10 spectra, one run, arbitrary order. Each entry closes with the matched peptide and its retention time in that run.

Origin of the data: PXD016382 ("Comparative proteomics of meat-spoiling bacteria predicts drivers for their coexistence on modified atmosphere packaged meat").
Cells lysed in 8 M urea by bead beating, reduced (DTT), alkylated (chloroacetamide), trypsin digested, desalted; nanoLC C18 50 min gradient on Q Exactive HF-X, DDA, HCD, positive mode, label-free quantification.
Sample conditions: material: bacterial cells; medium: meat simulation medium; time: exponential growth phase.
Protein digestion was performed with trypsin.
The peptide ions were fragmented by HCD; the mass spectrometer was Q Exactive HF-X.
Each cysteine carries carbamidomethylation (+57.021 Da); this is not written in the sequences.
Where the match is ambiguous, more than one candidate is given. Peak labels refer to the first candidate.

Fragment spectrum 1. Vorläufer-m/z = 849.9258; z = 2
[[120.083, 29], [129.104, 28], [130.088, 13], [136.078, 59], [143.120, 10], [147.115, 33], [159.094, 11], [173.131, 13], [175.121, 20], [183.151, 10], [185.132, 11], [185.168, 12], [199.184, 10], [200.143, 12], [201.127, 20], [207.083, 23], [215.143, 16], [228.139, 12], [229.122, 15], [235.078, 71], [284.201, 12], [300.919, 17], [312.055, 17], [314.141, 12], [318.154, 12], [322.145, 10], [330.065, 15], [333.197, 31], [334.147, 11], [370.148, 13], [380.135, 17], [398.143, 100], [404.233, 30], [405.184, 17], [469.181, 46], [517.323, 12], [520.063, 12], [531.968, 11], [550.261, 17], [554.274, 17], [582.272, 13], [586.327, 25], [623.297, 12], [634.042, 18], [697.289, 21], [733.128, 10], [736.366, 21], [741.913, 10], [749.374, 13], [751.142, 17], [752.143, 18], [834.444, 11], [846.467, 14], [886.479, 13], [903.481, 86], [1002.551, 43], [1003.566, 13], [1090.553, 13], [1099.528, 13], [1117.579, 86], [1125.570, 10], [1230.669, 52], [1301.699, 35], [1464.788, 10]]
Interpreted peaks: 129.104 [y1-H2O], 130.088 [y1-NH3], 136.078 [Y immonium], 147.115 [y1], 159.094 [W immonium], 185.132 [internal-AL], 201.127 [internal-LD-CO], 207.083 [a2], 229.122 [internal-LD], 235.078 [b2], 322.145 [internal-SYA], 333.197 [y2], 334.147 [b3-CH4SO], 370.148 [a3], 380.135 [b3-H2O], 398.143 [b3], 404.233 [y3], 405.184 [b4-CH4SO], 469.181 [b4], 517.323 [y4], 554.274 [a5], 582.272 [b5], 697.289 [b6], 903.481 [y8], 1002.551 [y9], 1117.579 [y10], 1230.669 [y11], 1301.699 [y12]
Peptide: M[+15.9949]SYALDVGSNQLAWK - 0.99
Retention time: 51.3 min

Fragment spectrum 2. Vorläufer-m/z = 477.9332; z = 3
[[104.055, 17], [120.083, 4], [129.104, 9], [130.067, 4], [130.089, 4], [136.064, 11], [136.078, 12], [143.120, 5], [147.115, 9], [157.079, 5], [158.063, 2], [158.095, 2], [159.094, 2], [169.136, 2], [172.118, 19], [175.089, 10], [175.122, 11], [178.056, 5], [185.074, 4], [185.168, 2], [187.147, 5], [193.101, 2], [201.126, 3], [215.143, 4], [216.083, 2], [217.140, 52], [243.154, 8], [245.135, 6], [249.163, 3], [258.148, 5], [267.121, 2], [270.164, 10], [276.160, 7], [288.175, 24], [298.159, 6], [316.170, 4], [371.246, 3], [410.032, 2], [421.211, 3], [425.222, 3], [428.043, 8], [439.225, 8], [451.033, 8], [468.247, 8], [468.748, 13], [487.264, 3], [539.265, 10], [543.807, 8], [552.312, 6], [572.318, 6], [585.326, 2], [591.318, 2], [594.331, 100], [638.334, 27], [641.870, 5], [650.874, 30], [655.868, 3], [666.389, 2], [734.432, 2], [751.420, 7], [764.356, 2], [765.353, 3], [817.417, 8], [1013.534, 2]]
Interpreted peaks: 104.055 [M immonium], 158.095 [y1-NH3], 175.122 [y1], 187.147 [internal-IT-CO], 201.126 [internal-SI], 215.143 [internal-IT], 217.140 [a2], 245.135 [b2], 371.246 [internal-TIR], 487.264 [y8++], 543.807 [y9++], 585.326 [y10-H2O++], 591.318 [y5], 594.331 [y10++], 641.870 [y11-H2O++], 650.874 [y11++], 817.417 [y7]
Peptide: MITIRPESISER - 0.99
Retention time: 41.6 min

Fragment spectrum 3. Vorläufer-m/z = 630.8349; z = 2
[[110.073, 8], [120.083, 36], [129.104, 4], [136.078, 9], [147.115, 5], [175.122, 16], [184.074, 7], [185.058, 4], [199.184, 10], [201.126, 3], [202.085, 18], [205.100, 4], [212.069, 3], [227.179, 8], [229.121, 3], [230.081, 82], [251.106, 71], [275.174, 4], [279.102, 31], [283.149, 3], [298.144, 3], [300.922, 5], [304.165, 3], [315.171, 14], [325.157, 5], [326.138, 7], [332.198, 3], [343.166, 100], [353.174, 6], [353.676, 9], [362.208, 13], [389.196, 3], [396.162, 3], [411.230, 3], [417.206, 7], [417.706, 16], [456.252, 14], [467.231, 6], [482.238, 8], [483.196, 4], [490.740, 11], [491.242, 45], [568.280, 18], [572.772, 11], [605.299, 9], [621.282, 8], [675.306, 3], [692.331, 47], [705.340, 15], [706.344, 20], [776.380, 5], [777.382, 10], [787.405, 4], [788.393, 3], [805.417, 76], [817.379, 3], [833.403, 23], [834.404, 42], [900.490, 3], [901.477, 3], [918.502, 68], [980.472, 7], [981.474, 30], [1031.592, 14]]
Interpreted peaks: 129.104 [y1-H2O], 147.115 [y1], 199.184 [internal-II-CO], 201.126 [internal-LS], 202.085 [a2], 212.069 [b2-H2O], 227.179 [internal-II], 229.121 [internal-DI], 230.081 [b2], 275.174 [y2], 315.171 [a3], 325.157 [b3-H2O], 326.138 [b3-NH3], 343.166 [b3], 362.208 [y3], 456.252 [b4], 605.299 [y5], 675.306 [y6-NH3], 692.331 [y6], 787.405 [y7-H2O], 788.393 [y7-NH3], 805.417 [y7], 900.490 [y8-H2O], 901.477 [y8-NH3], 918.502 [y8], 1031.592 [y9]
Peptide: NDIILSNESQK - 0.99
Likely interfering peptide: DYFGAHTYER, 2+, precursor 629.79. Ions: 175.122 [y1], 279.102 [b2], 304.165 [y2], 467.231 [y3], 483.196 [b4], 568.280 [y4], 705.340 [y5], 776.380 [y6], 833.403 [y7], 980.472 [y8]
Retention time: 36.3 min

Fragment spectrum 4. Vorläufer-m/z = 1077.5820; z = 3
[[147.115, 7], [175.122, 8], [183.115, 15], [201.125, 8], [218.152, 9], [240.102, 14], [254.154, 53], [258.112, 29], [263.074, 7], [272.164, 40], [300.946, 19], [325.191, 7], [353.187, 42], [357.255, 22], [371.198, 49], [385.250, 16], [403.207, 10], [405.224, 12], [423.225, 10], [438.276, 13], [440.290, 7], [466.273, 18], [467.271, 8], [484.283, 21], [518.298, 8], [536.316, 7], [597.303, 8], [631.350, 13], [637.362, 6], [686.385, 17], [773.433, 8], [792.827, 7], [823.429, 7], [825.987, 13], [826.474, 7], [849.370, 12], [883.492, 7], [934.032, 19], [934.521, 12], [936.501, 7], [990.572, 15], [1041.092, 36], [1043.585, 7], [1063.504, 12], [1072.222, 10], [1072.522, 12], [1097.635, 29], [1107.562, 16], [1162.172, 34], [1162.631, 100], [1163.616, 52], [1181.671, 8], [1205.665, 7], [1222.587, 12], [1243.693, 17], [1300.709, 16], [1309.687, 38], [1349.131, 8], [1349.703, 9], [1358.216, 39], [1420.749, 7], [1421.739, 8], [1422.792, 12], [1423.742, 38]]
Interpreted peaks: 147.115 [y1], 183.115 [b2-H2O], 201.125 [b2], 218.152 [y2], 254.154 [b3-H2O], 272.164 [b3], 357.255 [a4], 385.250 [b4], 403.207 [internal-SALM], 686.385 [y6], 825.987 [y15++], 883.492 [y16++], 934.032 [y17++], 990.572 [y18++], 1041.092 [y19++], 1097.635 [y20++], 1162.172 [y21++], 1243.693 [y22++], 1300.709 [y23++], 1349.703 [y24-NH3++], 1358.216 [y24++], 1423.742 [y25++]
Peptide: LSALMDNYELTLTDALERPALTLPIEEAK - 0.99
Retention time: 65.6 min

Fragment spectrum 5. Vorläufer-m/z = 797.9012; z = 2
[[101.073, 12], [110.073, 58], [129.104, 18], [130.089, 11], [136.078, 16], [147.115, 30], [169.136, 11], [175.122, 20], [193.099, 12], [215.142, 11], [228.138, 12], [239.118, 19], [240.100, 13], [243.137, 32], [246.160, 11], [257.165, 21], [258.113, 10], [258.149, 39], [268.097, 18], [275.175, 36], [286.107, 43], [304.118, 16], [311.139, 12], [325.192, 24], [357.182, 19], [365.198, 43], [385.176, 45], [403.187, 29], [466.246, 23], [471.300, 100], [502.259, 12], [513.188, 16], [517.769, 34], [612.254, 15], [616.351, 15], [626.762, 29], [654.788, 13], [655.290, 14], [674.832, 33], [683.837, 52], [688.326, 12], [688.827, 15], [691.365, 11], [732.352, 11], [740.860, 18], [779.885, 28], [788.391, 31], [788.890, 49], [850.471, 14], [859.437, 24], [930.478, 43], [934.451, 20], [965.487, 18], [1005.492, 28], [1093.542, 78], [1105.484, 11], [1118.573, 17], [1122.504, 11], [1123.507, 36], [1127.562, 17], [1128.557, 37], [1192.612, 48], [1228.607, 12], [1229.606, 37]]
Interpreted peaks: 136.078 [Y immonium], 175.122 [y1], 240.100 [internal-GEA-H2O], 246.160 [y2], 258.113 [internal-GEA], 286.107 [b3-H2O], 304.118 [b3], 385.176 [b4-H2O], 403.187 [b4], 502.259 [b5], 616.351 [y6], 788.890 [p-H2O++], 859.437 [y8], 930.478 [y9], 1093.542 [y10], 1192.612 [y11]
Peptide: DSTVVYANEGEAIAR - 0.99
Retention time: 41.3 min

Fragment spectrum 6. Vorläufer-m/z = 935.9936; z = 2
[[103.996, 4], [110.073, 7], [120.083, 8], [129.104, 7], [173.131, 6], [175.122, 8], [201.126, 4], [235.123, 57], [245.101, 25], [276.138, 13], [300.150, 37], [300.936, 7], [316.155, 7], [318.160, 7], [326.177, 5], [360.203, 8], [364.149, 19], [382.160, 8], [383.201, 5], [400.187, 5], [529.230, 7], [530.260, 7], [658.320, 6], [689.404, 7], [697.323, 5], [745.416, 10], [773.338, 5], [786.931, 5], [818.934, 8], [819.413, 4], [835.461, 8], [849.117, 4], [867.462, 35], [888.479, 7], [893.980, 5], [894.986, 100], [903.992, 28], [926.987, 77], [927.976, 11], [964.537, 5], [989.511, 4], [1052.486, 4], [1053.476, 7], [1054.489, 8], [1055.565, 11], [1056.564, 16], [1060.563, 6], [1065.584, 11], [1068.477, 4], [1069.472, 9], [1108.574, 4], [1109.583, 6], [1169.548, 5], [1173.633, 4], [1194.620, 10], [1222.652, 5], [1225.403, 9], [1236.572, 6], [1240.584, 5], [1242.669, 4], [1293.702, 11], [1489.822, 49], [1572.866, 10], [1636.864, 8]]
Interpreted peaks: 110.073 [H immonium], 120.083 [F immonium], 173.131 [internal-IS-CO], 175.122 [y1], 201.126 [internal-IS], 235.123 [b2], 245.101 [internal-PM[+15.9949]], 276.138 [internal-FQ], 318.160 [b3-CH4SO], 364.149 [b3-H2O], 382.160 [b3], 689.404 [y7], 745.416 [y14++], 786.931 [y15-CH4SO++], 818.934 [y15++], 835.461 [y16-CH4SO++], 867.462 [y16++], 903.992 [p-CH4SO++], 926.987 [p-H2O++], 964.537 [y9], 1065.584 [y10], 1194.620 [y11], 1293.702 [y12], 1489.822 [y14], 1572.866 [y15-CH4SO], 1636.864 [y15]
Peptide: HPM[+15.9949]PVVETFQGSGIISR - 0.99
Retention time: 44.8 min

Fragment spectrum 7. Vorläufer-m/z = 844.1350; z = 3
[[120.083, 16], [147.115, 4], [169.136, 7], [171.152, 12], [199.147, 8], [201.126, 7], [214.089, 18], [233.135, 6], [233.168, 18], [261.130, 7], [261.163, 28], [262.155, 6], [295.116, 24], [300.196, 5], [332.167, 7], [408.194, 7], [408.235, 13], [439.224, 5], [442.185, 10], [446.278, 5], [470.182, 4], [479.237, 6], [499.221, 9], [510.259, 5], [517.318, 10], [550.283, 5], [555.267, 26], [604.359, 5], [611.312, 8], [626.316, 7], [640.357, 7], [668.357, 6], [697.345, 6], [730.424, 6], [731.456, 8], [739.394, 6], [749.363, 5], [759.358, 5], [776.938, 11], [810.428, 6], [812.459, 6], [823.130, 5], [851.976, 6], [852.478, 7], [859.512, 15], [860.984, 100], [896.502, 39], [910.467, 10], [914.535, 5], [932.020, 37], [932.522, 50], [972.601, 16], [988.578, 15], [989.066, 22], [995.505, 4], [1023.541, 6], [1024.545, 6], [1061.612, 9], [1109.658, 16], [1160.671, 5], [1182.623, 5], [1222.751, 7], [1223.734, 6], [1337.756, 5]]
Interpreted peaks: 120.083 [F immonium], 201.126 [internal-LS], 233.135 [internal-M[+15.9949]I-CO], 233.168 [a2], 261.130 [internal-M[+15.9949]I], 261.163 [b2], 262.155 [y2], 295.116 [internal-FM[+15.9949]], 332.167 [internal-M[+15.9949]IA], 408.235 [b3], 442.185 [internal-FFM[+15.9949]], 446.278 [y4], 479.237 [internal-FM[+15.9949]IA], 499.221 [internal-PASGAD], 517.318 [y5], 555.267 [b4], 604.359 [b5-CH4SO], 640.357 [a5], 668.357 [b5], 731.456 [y7], 739.394 [b6], 776.938 [y15++], 810.428 [b7], 812.459 [y16++], 851.976 [y17-H2O++], 852.478 [y17-H2O++ isotope], 859.512 [y8], 860.984 [y17++], 896.502 [y18++], 932.020 [y19++], 932.522 [y19++ isotope], 972.601 [y9], 1109.658 [y10], 1222.751 [y11]
Peptide: LFFM[+15.9949]IAAPASGADLHLQTIAALSR - 0.99
Likely interfering peptide: VVTLQPEHEMALSALDAITAYEK, 3+, precursor 843.78. Ions: 147.115 [y1], 199.147 [b2], 300.196 [b3], 439.224 [y3], 510.259 [y4], 611.312 [y5], 910.467 [y8]
Retention time: 61.4 min

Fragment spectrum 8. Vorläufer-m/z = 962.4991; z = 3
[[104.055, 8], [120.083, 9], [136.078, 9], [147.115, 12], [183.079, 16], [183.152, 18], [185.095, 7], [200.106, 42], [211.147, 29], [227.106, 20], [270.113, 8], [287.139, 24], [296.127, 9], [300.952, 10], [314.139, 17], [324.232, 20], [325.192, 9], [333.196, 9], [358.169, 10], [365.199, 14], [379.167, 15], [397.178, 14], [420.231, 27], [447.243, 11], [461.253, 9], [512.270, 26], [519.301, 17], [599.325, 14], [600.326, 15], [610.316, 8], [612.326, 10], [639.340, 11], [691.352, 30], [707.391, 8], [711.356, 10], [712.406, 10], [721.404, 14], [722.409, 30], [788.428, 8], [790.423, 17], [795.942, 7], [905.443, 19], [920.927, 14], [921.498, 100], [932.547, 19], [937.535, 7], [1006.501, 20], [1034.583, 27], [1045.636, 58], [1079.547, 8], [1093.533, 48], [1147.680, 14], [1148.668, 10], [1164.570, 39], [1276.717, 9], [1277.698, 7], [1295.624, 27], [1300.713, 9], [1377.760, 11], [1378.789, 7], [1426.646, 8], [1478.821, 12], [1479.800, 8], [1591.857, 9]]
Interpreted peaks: 104.055 [M immonium], 120.083 [F immonium], 147.115 [y1], 296.127 [internal-PES-H2O], 314.139 [internal-PES], 324.232 [internal-IPL], 333.196 [y2], 365.199 [b3], 420.231 [y3], 512.270 [b4], 519.301 [y4], 691.352 [y6], 721.404 [b13-H2O++], 722.409 [b6], 790.423 [y7], 905.443 [y8], 920.927 [y17++], 932.547 [b8], 1006.501 [y9], 1045.636 [b9], 1093.533 [y10], 1164.570 [y11], 1295.624 [y12], 1426.646 [y13]
Peptide: INHFPIPLLPESTMMASTDVGDVSWK - 0.90
Likely interfering peptide: AQSPININVGETALTTELLPLTYHYK, 3+, precursor 962.86. Ions: 200.106 [b2], 287.139 [b3], 447.243 [y3], 711.356 [y5], 921.498 [y7], 1034.583 [y8], 1276.717 [y10], 1377.760 [y11], 1478.821 [y12]
Retention time: 62.6 min

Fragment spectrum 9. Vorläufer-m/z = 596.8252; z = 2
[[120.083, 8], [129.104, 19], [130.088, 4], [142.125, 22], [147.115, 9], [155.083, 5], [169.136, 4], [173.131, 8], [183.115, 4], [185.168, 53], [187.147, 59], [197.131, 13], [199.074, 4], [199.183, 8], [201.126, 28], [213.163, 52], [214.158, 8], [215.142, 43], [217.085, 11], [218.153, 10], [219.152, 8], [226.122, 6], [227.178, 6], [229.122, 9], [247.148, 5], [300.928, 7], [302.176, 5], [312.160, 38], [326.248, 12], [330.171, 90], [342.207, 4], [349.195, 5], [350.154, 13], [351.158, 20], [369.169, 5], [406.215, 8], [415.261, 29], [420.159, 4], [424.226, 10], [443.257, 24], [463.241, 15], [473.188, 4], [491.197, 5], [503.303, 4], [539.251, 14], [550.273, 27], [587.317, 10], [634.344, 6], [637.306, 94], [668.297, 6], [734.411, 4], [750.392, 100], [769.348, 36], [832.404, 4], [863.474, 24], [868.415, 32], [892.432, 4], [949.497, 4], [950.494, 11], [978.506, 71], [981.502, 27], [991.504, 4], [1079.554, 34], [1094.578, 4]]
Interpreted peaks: 129.104 [y1-H2O], 130.088 [y1-NH3], 147.115 [y1], 187.147 [a2], 197.131 [b2-H2O], 199.074 [internal-TD-H2O], 199.183 [internal-II-CO], 201.126 [y2-NH3], 215.142 [b2], 217.085 [internal-TD], 218.153 [y2], 227.178 [internal-II], 229.122 [internal-DI], 302.176 [a3], 312.160 [b3-H2O], 330.171 [b3], 342.207 [internal-DII], 349.195 [y3], 406.215 [y4], 415.261 [a4], 443.257 [b4], 463.241 [y5], 550.273 [y6], 637.306 [y7], 750.392 [y8], 863.474 [y9], 978.506 [y10], 1079.554 [y11]
Peptide: ITDIISSGGMAK - 0.99
Retention time: 42.2 min

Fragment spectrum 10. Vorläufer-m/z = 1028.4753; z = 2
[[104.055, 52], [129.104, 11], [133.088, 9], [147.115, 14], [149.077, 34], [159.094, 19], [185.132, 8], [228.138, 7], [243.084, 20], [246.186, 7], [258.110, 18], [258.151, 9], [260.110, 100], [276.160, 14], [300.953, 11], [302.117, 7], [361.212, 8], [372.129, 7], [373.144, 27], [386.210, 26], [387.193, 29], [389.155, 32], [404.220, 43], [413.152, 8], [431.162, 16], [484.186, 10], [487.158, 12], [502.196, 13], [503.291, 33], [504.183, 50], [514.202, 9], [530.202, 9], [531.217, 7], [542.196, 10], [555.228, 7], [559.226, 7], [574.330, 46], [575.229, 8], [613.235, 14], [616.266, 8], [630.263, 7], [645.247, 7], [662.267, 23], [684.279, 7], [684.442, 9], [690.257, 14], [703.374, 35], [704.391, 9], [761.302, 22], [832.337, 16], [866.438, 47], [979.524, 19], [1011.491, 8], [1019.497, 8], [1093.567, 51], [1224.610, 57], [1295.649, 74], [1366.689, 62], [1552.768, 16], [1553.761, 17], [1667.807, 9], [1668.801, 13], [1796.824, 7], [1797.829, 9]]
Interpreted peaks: 104.055 [M immonium], 129.104 [y1-H2O], 147.115 [y1], 159.094 [W immonium], 228.138 [internal-NL], 243.084 [b2-NH3], 258.110 [internal-QE], 258.151 [y2-H2O], 260.110 [b2], 276.160 [y2], 302.117 [internal-DW], 372.129 [b3-NH3], 373.144 [internal-QED], 386.210 [y3-H2O], 387.193 [y3-NH3], 389.155 [b3], 404.220 [y3], 413.152 [internal-EDW-H2O], 431.162 [internal-EDW], 487.158 [b4-NH3], 503.291 [y4], 504.183 [b4], 559.226 [internal-QEDW], 574.330 [y5], 703.374 [y6], 761.302 [b6], 832.337 [b7], 866.438 [y7], 979.524 [y8], 1093.567 [y9], 1224.610 [y10], 1295.649 [y11], 1366.689 [y12], 1552.768 [y13], 1553.761 [y13 isotope], 1667.807 [y14], 1668.801 [y14 isotope]
Peptide: MQEDWAAMNLYEAVQEK - 0.99
Retention time: 57.7 min